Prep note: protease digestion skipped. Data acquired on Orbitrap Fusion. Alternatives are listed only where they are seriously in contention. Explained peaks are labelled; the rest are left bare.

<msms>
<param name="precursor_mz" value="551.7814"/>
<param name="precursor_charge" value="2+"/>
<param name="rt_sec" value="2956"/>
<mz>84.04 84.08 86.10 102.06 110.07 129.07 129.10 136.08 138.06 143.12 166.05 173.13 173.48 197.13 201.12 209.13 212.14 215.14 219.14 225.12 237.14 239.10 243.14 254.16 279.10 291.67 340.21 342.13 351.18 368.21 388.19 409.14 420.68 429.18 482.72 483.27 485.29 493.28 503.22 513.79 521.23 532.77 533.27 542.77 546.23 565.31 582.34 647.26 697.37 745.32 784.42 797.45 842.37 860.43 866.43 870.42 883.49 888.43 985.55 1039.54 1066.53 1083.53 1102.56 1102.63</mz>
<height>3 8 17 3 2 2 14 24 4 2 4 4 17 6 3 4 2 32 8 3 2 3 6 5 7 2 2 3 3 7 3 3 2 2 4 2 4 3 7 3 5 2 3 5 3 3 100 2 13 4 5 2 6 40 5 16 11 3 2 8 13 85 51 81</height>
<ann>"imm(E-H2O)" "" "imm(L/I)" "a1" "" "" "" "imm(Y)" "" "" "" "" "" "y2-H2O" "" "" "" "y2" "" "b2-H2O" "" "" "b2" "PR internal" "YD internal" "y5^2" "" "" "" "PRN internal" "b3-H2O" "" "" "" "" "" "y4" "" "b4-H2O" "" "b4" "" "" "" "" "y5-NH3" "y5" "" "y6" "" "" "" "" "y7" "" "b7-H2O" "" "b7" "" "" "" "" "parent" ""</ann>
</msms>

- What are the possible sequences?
  EIYDPRNPV (confidence 99%)

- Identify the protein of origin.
  Spliceosome-associated protein CWC27 homolog (CWC27, Q6UX04), residues 445 to 453.

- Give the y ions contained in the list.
  y2, y4, y5, y6 and y7.

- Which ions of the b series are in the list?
  b2, b4 and b7.

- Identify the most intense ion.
  The ion observed at m/z 582.34 is y5. It represents the last 5 residues (PRNPV), charge 1+.